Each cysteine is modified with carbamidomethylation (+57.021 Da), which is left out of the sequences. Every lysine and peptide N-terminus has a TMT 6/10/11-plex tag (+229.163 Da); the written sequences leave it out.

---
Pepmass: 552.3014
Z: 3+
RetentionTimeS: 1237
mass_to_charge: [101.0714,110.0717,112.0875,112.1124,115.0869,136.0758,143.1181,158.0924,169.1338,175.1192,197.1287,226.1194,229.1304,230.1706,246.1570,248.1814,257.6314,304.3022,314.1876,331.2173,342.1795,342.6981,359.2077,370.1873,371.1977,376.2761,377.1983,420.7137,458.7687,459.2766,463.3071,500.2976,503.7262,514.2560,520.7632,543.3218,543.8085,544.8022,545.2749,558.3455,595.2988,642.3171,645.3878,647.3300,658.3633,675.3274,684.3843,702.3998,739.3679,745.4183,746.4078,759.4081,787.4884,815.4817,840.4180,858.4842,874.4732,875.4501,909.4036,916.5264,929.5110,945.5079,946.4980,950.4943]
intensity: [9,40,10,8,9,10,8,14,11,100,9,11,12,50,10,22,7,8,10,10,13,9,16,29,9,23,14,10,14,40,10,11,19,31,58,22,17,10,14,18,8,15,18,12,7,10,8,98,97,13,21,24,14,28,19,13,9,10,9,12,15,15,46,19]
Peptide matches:
* TQVSGITPQHMAR, probability 0.99
Mods: only the fixed ones; Formula: C67[13C]4H120N21[15N]O21S; Calculated monoisotopic mass: 1653.8824 Da; Matched intensity: 54%; Bonds covered: 11 of 12; Organism: Rattus norvegicus; Observed mass: 1653.882 Da
Labelled peaks: 175.1192: y1, 246.1570: y2, 377.1983: y3, 514.2560: y4, 257.6314: y4^2, 642.3171: y5, 739.3679: y6, 370.1873: y6^2, 840.4180: y7, 420.7137: y7^2, 331.2173: b1, 459.2766: b2, 558.3455: b3, 702.3998: b5, 815.4817: b6, 916.5264: b7, 158.0924: y1-NH3, 229.1304: y2-NH3, 684.3843: b5-H2O, 787.4884: a6, 226.1194: int(PQ), 101.0714: Imm-Q, 110.0717: Imm-H, 112.0875: Imm-R-NH3, 230.1706: intact tag

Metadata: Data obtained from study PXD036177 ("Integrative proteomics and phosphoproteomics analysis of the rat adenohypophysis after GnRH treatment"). Material from Rattus norvegicus was analysed. Experimental condition: material: adenohypophysis; multiplexed conditions: negative control and GnRH (gonadorelin) treated. The peptides result from digestion with trypsin. Recorded with HCD fragmentation (instrument: Q Exactive HF).